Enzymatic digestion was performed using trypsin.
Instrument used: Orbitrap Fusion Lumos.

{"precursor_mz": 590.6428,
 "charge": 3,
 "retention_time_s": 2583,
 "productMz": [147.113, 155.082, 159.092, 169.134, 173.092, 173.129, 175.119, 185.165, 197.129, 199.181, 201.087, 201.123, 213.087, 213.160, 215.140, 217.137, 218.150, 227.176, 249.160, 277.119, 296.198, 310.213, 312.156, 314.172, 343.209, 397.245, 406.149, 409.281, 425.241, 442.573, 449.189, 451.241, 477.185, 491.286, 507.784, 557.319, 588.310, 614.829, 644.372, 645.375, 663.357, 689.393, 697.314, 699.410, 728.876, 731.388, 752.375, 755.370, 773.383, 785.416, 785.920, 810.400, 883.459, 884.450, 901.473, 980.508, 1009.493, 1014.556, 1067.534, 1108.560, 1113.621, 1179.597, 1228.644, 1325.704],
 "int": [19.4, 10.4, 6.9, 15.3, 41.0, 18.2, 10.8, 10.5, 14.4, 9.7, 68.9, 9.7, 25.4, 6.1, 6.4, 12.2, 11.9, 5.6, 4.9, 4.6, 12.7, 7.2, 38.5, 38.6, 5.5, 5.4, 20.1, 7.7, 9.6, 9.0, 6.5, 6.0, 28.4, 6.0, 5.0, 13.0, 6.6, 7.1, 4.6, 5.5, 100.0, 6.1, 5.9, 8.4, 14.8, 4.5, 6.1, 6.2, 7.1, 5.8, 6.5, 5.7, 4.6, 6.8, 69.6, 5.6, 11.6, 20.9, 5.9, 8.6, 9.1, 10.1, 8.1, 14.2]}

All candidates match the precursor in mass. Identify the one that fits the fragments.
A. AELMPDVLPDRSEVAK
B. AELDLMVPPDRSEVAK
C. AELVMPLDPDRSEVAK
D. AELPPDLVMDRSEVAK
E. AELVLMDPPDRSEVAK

AELMPDVLPDRSEVAK, choice A. How many b and y ions match? 17 for A, 11 for B, 9 for C, 7 for D and 9 for E.

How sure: 99%
What each peak is: 663.357 (y12^2), 901.473 (y8), 201.087 (b2), 173.092 (a2), 314.172 (b3), 312.156 (internal-PDV), 213.087 (internal-PD), 1014.556 (y9), 147.113 (y1), 728.876 (y13^2), 1325.704 (y12), 557.319 (y10^2), 218.150 (y2), 185.165 (internal-VL-28), 201.123 (y2-17), 425.241 (internal-PDVL), 1113.621 (y10), 1228.644 (y11), 310.213 (internal-VLP), 614.829 (y11^2), 884.450 (y8-17), 785.920 (y14^2+i), 689.393 (y6), 213.160 (internal-VL), 451.241 (y8^2), 785.416 (y14^2), 507.784 (y9^2), 883.459 (y8-18)